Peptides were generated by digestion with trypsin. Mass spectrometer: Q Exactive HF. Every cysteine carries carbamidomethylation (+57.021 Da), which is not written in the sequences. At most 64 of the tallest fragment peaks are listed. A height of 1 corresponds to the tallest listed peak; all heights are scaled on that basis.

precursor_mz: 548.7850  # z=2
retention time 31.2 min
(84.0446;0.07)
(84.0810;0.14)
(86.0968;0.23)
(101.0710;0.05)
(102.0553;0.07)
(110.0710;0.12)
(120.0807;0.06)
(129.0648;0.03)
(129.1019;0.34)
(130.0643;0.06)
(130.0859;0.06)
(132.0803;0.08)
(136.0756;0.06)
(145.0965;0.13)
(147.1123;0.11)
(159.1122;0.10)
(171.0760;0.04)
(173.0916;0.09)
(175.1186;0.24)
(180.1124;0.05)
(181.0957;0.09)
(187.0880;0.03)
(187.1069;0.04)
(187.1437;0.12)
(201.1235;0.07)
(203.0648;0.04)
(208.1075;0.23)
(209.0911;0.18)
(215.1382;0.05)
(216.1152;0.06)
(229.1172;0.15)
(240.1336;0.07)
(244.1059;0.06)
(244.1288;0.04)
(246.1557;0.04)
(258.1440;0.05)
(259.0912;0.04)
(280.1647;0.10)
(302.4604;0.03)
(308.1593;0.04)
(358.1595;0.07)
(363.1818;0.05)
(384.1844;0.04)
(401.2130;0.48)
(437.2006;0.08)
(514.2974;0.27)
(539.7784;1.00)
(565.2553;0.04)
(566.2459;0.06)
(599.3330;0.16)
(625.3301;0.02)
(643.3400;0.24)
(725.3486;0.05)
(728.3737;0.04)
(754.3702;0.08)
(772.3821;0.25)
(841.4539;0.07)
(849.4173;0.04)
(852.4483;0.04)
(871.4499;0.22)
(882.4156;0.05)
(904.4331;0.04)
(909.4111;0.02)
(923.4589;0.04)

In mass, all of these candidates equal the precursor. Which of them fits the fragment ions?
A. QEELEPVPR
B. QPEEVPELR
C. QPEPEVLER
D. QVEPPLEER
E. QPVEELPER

E; QPVEELPER. Matched b and y fragment ions: 1 for A, 3 for B, 2 for C, 2 for D and 6 for E.

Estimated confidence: almost certain
Peaks accounted for:
| m/z | ion |
|---|---|
| 175.12 | y1 +R |
| 401.21 | y3 +PE |
| 514.30 | y4 +L |
| 643.34 | y5 +E |
| 772.38 | y6 +E |
| 871.45 | y7 +V |
| 384.18 | y3-NH3 |
| 625.33 | y5-H2O |
| 754.37 | y6-H2O |
| 208.11 | b2-H2O |
| 209.09 | b2-NH3 |
| 308.16 | b3-NH3 |
| 437.20 | b4-NH3 |
| 565.26 | b5-H2O |
| 566.25 | b5-NH3 |
| 904.43 | b8-H2O |
| 101.07 | a1 |
| 539.78 | p-H2O^2 |
| 201.12 | int(VE-CO) |
| 229.12 | int(VE) |
| 259.09 | int(EE) |
| 358.16 | int(VEE) |
| 84.04 | Imm-E-H2O |
| 86.10 | Imm-L/I |
| 102.06 | Imm-E |